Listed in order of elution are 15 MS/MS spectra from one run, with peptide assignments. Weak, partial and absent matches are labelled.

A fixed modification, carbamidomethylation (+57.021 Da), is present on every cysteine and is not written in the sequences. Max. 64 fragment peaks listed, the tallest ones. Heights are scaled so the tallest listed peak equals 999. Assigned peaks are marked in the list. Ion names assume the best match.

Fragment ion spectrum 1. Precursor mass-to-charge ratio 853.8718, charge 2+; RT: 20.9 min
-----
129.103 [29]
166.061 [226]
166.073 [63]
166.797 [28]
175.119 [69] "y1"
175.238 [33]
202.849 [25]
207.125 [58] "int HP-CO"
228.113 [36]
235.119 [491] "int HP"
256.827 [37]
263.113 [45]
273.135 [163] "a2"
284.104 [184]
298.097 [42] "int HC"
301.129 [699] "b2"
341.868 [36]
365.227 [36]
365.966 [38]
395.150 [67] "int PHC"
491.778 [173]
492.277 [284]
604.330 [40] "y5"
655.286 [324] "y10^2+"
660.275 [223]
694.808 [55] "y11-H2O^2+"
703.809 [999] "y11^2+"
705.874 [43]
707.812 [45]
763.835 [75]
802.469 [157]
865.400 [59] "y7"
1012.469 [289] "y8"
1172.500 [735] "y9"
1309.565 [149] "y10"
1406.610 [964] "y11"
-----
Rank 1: YHPHCFTCVVCAR
ID confidence: 99%
Precursor error: +0.9 ppm; Share of listed intensity explained: 74%; Residues whose order the peaks leave open: Y1-H2, T7-C8, V9-A12

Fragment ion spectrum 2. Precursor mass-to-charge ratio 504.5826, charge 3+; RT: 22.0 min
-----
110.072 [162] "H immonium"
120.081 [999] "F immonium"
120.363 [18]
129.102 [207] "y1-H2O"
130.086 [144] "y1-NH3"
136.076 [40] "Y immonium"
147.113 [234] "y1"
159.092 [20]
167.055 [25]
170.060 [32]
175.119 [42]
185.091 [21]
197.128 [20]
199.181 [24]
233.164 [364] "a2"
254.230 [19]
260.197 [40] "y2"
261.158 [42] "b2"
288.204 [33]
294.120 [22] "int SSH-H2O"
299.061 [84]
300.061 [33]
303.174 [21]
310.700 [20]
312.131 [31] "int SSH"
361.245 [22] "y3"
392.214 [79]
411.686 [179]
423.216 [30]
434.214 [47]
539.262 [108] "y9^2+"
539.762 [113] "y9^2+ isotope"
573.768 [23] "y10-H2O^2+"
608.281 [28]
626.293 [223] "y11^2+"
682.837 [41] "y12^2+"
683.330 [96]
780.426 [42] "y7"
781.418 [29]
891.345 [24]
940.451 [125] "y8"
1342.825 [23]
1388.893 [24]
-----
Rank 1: FLSSHCYNAATIK
ID confidence: 99%
Precursor error: +1.4 ppm; Share of listed intensity explained: 75%; Residues whose order the peaks leave open: Y7-A10

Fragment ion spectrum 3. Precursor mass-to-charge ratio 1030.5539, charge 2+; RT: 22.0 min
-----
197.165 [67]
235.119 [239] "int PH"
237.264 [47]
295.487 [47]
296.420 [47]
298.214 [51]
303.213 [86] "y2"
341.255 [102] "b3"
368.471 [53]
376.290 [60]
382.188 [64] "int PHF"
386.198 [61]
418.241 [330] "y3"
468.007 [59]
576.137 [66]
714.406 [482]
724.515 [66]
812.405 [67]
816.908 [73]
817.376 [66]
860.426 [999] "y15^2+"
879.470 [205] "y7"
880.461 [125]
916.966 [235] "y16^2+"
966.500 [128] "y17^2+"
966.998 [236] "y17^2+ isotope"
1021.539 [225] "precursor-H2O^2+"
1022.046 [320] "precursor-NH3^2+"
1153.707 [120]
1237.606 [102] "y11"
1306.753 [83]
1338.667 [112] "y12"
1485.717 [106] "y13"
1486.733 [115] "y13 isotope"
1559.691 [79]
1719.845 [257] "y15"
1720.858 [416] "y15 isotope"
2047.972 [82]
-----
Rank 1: KVIPHFTATADAFKDDRK
ID confidence: 99%
Precursor error: +4.0 ppm; Share of listed intensity explained: 70%; Residues whose order the peaks leave open: P4-H5, A8-D11, A12-D15, R17-K18

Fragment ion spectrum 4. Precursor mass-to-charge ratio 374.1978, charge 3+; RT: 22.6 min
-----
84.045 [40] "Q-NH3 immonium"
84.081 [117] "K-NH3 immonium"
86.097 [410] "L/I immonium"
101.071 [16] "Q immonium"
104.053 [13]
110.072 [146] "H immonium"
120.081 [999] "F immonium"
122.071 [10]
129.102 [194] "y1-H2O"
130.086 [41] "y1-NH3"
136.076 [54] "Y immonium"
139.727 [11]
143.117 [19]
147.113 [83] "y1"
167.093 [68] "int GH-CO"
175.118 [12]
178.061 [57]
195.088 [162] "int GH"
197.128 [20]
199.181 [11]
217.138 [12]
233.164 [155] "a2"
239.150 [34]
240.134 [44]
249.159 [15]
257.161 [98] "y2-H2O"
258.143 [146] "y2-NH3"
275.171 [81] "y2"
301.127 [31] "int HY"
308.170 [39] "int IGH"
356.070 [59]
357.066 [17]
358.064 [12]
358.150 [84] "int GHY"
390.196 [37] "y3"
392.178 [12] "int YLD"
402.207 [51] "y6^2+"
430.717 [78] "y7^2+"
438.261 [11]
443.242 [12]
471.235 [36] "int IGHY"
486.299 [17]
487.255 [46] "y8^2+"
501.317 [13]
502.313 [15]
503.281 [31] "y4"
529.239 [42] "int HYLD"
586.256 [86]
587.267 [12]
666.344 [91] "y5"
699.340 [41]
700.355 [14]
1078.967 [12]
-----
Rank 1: FIGHYLDQK
ID confidence: 99%
Precursor error: +0.2 ppm; Share of listed intensity explained: 85%; Residues whose order the peaks leave open: none

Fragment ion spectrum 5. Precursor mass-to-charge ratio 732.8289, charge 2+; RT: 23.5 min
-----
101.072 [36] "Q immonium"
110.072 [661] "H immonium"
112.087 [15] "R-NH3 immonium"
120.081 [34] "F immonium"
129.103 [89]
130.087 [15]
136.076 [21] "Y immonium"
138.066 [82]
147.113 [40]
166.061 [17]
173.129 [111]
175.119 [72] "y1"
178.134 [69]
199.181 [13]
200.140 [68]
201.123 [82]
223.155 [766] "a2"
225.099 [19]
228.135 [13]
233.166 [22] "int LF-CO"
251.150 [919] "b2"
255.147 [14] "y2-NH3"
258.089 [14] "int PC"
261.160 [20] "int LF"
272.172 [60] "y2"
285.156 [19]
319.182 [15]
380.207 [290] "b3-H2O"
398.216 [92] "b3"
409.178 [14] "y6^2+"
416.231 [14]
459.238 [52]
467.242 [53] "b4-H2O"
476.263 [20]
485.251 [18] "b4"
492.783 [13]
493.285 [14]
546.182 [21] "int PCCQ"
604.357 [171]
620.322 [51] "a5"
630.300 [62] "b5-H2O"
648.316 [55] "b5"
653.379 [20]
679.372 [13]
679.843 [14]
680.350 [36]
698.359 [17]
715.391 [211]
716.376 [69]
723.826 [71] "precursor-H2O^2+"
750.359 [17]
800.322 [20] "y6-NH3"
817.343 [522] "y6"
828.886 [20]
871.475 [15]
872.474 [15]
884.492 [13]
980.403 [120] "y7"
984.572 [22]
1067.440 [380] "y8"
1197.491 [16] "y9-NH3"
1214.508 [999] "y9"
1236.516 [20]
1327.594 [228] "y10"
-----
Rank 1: HLFSYPCCQPR
ID confidence: 99%
Precursor error: -0.4 ppm; Share of listed intensity explained: 80%; Residues whose order the peaks leave open: P6-Q9

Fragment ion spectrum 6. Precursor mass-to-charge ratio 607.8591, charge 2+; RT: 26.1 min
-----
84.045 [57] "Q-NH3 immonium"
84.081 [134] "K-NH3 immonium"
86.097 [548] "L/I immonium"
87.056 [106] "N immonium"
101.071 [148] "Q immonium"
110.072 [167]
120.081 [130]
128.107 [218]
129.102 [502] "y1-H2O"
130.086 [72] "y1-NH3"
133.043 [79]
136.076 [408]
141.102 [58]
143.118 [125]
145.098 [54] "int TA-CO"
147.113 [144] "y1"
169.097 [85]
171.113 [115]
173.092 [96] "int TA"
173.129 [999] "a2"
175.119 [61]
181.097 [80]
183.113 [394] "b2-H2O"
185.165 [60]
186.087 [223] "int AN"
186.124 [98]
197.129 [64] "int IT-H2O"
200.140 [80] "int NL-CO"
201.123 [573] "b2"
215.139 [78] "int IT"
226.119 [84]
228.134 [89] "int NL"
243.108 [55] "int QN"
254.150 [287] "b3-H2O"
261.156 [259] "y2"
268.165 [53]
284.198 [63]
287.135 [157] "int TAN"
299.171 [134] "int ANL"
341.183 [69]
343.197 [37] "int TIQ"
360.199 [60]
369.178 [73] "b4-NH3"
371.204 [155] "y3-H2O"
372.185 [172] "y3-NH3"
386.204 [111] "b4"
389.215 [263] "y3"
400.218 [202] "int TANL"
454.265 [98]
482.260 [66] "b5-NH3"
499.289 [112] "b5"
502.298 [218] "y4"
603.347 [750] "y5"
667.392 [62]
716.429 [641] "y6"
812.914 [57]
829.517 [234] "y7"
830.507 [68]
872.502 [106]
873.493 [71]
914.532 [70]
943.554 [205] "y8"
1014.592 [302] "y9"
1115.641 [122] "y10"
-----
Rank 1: VTANLITIQNK
ID confidence: 99%
Precursor error: +0.5 ppm; Share of listed intensity explained: 78%; Residues whose order the peaks leave open: none

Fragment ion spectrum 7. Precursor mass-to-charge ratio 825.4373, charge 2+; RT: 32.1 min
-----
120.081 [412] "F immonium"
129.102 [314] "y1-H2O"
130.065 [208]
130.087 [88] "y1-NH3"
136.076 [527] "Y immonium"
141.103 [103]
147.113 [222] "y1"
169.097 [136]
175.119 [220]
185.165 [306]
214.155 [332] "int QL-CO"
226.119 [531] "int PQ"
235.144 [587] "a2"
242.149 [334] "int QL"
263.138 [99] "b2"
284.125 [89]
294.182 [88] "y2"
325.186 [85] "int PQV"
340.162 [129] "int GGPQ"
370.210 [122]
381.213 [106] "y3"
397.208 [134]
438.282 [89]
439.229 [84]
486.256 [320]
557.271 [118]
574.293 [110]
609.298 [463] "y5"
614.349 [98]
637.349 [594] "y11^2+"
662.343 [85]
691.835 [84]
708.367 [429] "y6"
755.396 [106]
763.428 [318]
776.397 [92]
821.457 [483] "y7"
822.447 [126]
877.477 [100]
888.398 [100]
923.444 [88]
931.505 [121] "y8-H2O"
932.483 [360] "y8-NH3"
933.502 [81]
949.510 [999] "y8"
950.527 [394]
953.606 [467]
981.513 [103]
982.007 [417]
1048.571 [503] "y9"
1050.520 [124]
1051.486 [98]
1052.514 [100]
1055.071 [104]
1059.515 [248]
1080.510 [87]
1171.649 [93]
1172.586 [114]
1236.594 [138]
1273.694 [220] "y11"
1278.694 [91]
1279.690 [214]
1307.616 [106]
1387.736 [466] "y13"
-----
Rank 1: VYGGPQVQLVNNSFK
ID confidence: 99%
Precursor error: +1.7 ppm; Share of listed intensity explained: 58%; Residues whose order the peaks leave open: V1-Y2, P5-Q6

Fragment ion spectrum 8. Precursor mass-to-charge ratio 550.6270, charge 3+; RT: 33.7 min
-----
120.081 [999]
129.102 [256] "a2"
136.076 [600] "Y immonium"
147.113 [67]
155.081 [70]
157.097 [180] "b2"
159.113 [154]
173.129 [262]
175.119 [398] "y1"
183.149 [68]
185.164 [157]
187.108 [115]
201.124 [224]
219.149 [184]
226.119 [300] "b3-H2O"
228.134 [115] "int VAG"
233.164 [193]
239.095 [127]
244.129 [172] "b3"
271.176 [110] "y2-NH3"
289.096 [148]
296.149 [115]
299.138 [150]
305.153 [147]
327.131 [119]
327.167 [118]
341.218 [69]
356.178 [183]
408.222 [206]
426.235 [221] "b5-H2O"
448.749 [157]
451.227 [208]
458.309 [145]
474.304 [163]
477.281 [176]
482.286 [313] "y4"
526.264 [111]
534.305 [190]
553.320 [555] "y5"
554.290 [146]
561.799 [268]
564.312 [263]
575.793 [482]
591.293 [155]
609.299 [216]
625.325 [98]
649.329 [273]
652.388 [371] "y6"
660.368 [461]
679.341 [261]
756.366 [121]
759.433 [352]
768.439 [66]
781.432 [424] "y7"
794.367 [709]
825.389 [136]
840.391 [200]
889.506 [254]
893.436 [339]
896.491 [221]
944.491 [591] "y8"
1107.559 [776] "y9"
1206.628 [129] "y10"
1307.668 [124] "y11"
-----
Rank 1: VGSVTVYYEVAGHLR
ID confidence: 99%
Precursor error: +1.1 ppm; Share of listed intensity explained: 36%; Residues whose order the peaks leave open: V1-G2, G12-L14

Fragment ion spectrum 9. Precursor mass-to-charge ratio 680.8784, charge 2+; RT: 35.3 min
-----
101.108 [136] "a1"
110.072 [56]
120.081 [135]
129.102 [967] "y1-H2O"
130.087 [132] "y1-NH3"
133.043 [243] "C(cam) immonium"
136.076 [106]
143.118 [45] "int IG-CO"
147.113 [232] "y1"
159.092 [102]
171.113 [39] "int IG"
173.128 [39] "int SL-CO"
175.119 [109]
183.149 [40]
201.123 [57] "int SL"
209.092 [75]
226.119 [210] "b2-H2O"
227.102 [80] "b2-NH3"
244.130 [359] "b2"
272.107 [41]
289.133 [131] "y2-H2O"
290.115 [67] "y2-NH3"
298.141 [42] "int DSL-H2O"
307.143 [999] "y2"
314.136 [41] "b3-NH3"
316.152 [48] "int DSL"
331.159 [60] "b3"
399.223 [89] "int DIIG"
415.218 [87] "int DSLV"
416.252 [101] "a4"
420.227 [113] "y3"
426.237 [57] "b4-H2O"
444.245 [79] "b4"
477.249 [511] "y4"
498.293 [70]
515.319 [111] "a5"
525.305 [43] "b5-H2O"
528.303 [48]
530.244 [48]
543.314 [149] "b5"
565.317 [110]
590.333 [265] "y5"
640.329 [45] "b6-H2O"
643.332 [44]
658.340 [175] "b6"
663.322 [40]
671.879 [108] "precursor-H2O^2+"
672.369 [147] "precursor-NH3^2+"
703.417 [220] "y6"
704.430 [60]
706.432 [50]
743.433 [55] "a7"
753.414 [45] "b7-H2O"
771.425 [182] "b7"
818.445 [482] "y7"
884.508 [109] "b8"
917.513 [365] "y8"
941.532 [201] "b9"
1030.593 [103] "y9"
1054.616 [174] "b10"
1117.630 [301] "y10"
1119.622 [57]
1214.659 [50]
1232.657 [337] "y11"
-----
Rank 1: KDSLVDIIGICK
ID confidence: 99%
Precursor error: -0.7 ppm; Share of listed intensity explained: 87%; Residues whose order the peaks leave open: none

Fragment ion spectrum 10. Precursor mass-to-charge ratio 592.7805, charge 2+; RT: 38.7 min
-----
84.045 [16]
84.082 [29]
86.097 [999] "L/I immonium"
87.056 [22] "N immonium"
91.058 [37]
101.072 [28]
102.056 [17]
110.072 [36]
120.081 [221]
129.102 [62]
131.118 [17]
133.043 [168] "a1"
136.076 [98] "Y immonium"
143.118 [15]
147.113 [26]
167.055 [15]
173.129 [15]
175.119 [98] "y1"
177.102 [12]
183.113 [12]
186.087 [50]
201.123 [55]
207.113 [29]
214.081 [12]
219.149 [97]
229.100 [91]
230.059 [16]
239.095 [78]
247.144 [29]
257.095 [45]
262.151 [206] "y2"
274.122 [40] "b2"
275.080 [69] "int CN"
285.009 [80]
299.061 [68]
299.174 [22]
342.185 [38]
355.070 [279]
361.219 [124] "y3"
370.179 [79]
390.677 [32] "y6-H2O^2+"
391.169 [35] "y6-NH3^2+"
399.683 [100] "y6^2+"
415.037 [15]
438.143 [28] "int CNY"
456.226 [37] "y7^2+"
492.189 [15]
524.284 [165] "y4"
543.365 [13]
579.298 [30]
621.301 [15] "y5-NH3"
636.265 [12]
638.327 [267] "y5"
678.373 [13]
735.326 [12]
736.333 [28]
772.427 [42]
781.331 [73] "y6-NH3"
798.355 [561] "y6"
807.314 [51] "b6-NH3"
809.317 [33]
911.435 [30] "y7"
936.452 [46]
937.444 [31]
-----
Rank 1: CLICNYVSR
ID confidence: 99%
Precursor error: -1.1 ppm; Share of listed intensity explained: 63%; Residues whose order the peaks leave open: C1-L2

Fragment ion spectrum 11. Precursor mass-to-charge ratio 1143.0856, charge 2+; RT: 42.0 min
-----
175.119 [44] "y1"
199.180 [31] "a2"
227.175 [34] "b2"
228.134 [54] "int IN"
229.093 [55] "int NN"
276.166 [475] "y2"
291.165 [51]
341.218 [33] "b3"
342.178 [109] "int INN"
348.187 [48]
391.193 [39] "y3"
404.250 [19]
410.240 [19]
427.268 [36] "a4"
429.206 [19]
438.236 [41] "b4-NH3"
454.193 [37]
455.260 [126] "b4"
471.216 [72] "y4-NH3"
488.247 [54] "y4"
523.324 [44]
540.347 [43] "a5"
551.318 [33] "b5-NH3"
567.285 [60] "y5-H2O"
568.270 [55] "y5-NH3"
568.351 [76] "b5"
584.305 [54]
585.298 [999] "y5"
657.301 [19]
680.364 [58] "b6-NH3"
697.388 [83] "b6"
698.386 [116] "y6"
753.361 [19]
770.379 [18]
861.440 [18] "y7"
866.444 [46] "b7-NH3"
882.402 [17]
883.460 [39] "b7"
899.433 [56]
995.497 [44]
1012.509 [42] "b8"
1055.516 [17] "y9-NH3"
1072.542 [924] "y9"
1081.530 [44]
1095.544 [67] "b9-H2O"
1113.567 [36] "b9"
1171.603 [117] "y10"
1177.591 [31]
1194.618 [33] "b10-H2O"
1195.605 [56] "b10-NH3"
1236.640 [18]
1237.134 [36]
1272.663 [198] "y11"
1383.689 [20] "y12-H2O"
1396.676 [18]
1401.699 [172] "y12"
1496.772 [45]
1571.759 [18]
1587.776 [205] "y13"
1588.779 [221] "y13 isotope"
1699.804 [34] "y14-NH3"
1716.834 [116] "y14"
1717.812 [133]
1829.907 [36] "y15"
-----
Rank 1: IINNLEWETVPNYLPPDTR via the M+1 peak
ID confidence: 90%
Share of listed intensity explained: 86%; Residues whose order the peaks leave open: P11-N12

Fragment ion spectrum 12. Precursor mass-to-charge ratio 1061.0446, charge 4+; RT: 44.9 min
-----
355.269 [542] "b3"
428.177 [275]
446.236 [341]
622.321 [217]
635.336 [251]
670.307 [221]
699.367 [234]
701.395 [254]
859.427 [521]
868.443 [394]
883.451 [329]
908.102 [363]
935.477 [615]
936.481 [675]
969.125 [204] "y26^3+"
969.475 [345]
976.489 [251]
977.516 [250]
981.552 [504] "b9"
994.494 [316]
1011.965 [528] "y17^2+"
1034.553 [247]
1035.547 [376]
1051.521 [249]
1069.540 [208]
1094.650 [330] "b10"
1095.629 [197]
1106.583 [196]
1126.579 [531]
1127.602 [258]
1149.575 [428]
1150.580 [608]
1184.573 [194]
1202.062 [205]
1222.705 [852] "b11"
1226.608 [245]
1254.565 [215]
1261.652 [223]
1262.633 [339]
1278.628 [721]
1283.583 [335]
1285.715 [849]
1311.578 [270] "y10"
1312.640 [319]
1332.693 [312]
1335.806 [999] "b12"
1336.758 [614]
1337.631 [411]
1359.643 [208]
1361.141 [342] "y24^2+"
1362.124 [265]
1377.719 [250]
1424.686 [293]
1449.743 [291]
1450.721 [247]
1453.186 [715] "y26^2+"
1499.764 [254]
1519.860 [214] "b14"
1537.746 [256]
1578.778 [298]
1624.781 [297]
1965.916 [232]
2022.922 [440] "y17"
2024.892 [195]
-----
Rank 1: KIIPTLEEGLQLPSPTATSQLPLESDAVECLNYQHYKG via the M+1 peak
ID confidence: 60%
Probable second peptide in the scan: VVADLSCVGDEYIAALGGAGGK (2+), giving 446.236 (y6) | 701.395 (y9) | 1106.583 (y12) | 1278.628 (y14)

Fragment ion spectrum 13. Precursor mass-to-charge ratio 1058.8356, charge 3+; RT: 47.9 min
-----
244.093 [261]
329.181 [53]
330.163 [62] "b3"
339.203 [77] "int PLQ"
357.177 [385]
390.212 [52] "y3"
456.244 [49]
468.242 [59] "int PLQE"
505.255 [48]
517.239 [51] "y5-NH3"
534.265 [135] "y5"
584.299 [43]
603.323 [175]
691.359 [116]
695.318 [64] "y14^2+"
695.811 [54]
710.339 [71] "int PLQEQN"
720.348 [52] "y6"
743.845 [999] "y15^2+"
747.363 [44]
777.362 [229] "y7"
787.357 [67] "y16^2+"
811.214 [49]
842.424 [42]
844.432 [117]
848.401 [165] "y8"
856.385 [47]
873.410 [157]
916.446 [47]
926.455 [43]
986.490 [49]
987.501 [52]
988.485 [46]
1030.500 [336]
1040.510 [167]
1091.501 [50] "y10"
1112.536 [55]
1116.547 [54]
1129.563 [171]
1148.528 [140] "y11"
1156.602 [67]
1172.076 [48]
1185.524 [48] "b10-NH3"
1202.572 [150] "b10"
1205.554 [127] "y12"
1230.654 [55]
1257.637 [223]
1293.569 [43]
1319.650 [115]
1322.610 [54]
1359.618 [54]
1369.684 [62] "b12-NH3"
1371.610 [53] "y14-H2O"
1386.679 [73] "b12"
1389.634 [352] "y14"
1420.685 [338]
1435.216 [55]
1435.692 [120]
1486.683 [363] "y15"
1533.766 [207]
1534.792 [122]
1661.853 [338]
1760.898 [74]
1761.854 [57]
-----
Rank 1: SEIPLQEQNYLAVDSPPSGGGWAGWGSWGK via the M+1 peak
ID confidence: 90%
Share of listed intensity explained: 43%; Residues whose order the peaks leave open: S1-I3, P4-Y10, L11-A12, V13-D14, P17-S18, G21-W22, G26-S27, W28-K30
Probable second peptide in the scan: NELVQLYQVGEVRPFYY (2+), giving 244.093 (b2) | 357.177 (b3) | 456.244 (b4) | 584.299 (b5) | 844.432 (y6) | 1030.500 (y8) | 1129.563 (y9) | 1420.685 (y11) | 1533.766 (y12) | 1760.898 (y14)

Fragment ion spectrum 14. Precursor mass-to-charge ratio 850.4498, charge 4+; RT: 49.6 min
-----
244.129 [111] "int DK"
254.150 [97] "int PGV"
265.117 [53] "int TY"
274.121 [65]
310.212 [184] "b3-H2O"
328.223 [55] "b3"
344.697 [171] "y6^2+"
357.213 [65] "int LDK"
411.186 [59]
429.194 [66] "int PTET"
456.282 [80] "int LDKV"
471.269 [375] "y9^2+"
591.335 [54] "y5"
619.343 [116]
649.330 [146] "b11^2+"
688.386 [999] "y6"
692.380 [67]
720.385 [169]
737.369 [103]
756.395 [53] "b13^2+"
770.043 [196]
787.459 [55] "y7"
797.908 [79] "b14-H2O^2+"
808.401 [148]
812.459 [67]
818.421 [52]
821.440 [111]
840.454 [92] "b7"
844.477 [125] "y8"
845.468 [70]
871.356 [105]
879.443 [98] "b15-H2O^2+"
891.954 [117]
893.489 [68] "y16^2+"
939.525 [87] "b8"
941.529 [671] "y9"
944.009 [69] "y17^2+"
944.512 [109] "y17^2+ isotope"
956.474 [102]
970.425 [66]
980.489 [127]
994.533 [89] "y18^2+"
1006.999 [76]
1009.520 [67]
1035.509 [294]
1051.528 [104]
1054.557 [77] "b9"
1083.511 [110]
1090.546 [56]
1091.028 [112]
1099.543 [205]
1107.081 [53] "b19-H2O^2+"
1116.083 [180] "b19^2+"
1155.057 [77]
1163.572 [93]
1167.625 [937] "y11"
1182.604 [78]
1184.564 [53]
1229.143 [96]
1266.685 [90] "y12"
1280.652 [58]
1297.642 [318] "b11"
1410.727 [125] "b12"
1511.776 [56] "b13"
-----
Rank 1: LTLVFEHVDQDLTTYLDKVPEPGVPTETIK via the M+1 peak
ID confidence: 90%
Share of listed intensity explained: 65%; Residues whose order the peaks leave open: L1-L3, V4-H7, Q10-D11, Y15-K18, P20-E21, T26-K30

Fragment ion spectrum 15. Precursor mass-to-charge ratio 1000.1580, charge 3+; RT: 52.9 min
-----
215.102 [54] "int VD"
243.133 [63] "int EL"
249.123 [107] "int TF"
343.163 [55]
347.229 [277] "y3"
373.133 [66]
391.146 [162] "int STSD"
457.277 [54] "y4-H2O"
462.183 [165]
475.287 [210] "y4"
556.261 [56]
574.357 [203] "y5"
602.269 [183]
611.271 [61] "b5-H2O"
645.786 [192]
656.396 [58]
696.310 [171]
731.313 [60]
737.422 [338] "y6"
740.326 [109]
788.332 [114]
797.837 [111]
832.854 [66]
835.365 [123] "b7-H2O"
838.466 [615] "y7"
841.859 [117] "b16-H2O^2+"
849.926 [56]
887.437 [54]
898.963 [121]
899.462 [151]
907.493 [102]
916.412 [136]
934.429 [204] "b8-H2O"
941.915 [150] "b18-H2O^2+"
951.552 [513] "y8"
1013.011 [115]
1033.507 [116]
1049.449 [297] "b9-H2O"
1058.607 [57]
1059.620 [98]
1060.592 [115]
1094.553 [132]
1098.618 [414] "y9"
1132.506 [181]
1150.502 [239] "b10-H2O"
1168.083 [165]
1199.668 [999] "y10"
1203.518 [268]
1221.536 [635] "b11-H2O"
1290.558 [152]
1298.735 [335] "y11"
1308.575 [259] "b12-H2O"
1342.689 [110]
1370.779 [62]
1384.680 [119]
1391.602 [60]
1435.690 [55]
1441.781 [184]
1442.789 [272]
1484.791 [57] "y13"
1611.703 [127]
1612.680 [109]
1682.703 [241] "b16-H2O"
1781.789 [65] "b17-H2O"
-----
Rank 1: Q[Deamidated]ELEQHSVDTASTSDAVTFITYVQSLK
ID confidence: 70%
Alternatives: QELEQHSVDTASTSDAVTFITYVQSLK via the M+1 peak (10%); QELEQ[Deamidated]HSVDTASTSDAVTFITYVQSLK (10%)

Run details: The specimen is from Homo sapiens. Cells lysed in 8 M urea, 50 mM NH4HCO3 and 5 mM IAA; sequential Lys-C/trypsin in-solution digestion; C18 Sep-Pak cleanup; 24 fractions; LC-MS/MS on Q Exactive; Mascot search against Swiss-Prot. Sample details: run type: fraction series; strain: Hep3B; material: cells; health: hepatocellular carcinoma; method: Q Exactive, data-dependent LC-MS/MS; fraction: fraction 11. Fragmentation mode: HCD.